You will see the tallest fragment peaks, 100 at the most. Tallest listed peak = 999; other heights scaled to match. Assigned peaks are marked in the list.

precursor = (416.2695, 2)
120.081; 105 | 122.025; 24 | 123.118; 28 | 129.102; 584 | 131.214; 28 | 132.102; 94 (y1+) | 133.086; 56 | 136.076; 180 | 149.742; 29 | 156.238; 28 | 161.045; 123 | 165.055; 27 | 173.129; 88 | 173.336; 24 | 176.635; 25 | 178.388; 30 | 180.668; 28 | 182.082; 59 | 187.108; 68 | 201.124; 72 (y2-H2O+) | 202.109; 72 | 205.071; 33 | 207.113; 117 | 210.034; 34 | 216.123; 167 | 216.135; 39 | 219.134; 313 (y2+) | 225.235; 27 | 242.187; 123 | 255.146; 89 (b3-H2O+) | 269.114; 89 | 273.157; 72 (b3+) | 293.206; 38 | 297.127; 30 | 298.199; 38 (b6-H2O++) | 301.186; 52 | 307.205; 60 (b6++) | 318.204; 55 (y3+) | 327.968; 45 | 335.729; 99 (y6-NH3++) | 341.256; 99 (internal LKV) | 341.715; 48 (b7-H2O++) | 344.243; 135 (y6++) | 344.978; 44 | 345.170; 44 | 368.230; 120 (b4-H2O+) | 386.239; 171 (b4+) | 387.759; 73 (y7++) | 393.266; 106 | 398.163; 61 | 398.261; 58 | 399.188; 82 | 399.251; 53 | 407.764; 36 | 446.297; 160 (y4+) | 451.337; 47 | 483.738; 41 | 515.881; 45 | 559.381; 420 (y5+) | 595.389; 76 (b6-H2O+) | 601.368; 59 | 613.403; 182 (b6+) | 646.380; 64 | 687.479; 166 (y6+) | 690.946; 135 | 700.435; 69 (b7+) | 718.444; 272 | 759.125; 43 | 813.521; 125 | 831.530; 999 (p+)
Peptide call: GSKLKVSL
Estimated probability: 99%
Other possibilities: none in contention
Modified residues: none; Theoretical neutral mass: 830.5226 Da; Bond coverage: 7 of 7; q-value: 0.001; Source protein: RNA-binding protein EWS (EWSR1, Q01844); Protein positions: 437-444; Neutral mass: 830.524 Da

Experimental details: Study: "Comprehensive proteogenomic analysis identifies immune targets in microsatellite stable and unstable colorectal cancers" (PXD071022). In terms of species, the sample is from Homo sapiens. No protease step here; the peptides were measured undigested. The data come from Orbitrap Ascend.